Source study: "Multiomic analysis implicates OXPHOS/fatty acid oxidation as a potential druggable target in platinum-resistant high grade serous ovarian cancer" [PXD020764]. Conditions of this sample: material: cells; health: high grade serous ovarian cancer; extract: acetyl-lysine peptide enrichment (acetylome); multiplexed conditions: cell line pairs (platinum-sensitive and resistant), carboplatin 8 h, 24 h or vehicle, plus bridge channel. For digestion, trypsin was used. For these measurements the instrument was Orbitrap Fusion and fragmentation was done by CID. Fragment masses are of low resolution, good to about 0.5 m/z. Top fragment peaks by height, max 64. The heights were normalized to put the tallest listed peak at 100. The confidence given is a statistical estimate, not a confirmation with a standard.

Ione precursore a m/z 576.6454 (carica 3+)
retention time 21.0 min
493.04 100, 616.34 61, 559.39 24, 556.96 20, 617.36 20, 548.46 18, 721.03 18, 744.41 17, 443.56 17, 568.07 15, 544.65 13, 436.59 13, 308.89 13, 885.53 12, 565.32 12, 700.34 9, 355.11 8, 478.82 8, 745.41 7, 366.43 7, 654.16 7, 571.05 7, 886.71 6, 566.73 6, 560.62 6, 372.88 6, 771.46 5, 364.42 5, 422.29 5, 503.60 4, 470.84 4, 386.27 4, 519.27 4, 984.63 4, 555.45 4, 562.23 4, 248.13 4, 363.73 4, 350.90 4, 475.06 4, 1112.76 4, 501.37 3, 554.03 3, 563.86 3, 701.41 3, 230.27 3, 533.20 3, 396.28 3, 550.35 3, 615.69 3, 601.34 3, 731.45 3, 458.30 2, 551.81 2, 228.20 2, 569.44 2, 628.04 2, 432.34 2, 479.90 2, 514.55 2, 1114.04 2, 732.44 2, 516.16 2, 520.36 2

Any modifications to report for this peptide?
Yep: a TMT 6/10/11-plex tag on the N-terminus and acetylation on K12.

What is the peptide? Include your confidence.
#1 (tmt)-QNEVANVQPSSK(ac)R, 99%

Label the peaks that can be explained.
308.89 is y5++, 372.88 is y6++, 422.29 is y7++, 432.34 is y3, 443.56 is b6++, 493.04 is b7++, 501.37 is y4-H2O, 519.27 is y4, 556.96 is b8++, 601.34 is b3, 616.34 is y5, 617.36 is y5 iso1, 700.34 is b4, 701.41 is b4 iso1, 744.41 is y6, 745.41 is y6 iso1, 771.46 is b5, 885.53 is b6, 886.71 is b6 iso1, 984.63 is b7, 1112.76 is b8

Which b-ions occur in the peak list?
b3, b4, b5, b6, b7 and b8.

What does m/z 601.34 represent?
The ion b3 accounts for m/z 601.34: the first 3 residues (QNE), charge 1+.